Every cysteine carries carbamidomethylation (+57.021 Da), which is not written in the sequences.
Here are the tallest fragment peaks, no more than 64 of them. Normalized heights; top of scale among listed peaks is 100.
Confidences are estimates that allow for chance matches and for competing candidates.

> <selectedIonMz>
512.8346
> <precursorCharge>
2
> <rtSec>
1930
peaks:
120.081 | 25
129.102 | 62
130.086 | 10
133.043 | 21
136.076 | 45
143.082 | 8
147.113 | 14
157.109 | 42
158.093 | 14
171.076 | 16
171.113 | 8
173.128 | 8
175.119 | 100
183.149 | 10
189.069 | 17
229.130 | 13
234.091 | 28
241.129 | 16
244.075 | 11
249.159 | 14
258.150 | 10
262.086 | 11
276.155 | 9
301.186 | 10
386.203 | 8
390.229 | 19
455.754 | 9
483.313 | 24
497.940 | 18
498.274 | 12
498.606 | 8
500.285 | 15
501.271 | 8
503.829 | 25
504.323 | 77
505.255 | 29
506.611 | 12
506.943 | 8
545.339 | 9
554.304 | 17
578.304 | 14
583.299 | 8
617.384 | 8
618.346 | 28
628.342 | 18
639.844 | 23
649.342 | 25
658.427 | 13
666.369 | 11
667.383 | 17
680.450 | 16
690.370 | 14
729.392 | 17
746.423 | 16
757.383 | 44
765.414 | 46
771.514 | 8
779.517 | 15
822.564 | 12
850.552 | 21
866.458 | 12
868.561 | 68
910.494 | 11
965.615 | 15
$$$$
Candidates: {"RPIITVVAR": "50%", "RPLITVVAR": "50%"}
Mass alone cannot separate the I and L versions.
Neutral mass: 1023.655 Da
Marked peaks, taking the likeliest candidate: 175.119 is y1, 504.323 is prec-NH3²⁺, 868.561 is y8, 157.109 is y1-H2O, 503.829 is prec-H2O²⁺, 850.552 is b8, 680.450 is b6, 779.517 is b7, 158.093 is y1-NH3, 658.427 is y6, 229.130 is y2-NH3, 822.564 is a8, 545.339 is y5, 771.514 is y7

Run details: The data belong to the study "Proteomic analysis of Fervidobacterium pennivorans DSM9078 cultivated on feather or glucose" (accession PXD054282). The sample was prepared from Fervidobacterium pennivorans DSM 9078. Recorded for this sample: strain: DSM 9078; genome: CP003260. Digest: trypsin. The instrument in this experiment was Orbitrap Exploris 480.